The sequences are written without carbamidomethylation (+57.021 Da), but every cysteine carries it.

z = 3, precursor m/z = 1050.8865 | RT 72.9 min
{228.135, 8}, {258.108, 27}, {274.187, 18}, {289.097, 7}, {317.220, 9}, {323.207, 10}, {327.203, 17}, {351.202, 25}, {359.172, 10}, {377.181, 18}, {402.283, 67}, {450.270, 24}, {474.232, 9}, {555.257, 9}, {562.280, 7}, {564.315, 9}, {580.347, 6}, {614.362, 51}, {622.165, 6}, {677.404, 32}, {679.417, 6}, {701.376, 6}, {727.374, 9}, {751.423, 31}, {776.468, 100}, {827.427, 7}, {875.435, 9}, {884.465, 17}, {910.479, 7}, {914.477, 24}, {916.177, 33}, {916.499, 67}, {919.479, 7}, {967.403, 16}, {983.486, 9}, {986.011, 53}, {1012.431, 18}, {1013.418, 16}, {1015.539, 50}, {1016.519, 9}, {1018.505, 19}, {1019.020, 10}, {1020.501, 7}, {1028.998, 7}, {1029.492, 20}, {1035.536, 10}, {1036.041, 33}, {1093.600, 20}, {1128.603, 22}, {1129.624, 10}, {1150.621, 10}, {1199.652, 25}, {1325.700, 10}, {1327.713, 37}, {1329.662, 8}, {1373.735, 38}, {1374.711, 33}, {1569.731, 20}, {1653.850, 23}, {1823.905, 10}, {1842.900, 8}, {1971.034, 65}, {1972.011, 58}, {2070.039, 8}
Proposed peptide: EAGFPPGVVNIVPGYGPTAGAAITYHPDVRK, 90%
PTMs: none; Molecular formula: C145H220N38O41; Monoisotopic mass: 3149.6298 Da; Mass error: +2.5 ppm; Share of listed intensity explained: 46%; Bonds covered: 13 of 30; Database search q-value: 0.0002; Protein match: Omega-crystallin (DPMN_143512, A0A9D4GGH5); Location: 206-236; Species: Dreissena polymorpha; Observed mass: 3149.638 Da
Labelled peaks:
| m/z | ion |
|---|---|
| 402.283 | y3 |
| 614.362 | y5 |
| 751.423 | y6 |
| 914.477 | y7 |
| 1015.539 | y8 |
| 1128.603 | y9 |
| 1199.652 | y10 |
| 1327.713 | y12 |
| 1653.850 | y16 |
| 827.427 | y16^2 |
| 1971.034 | y19 |
| 986.011 | y19^2 |
| 2070.039 | y20 |
| 1035.536 | y20^2 |
| 1373.735 | y27^2 |
| 258.108 | b3 |
| 1823.905 | b19 |
| 327.203 | int. VNI |
| 351.202 | int. PPGV |
| 450.270 | int. PPGVV |
| 564.315 | int. PPGVVN |
| 580.347 | int. PGVVNI |

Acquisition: Derived from Dreissena polymorpha. The proteins had been digested by trypsin. Instrument used: Q Exactive.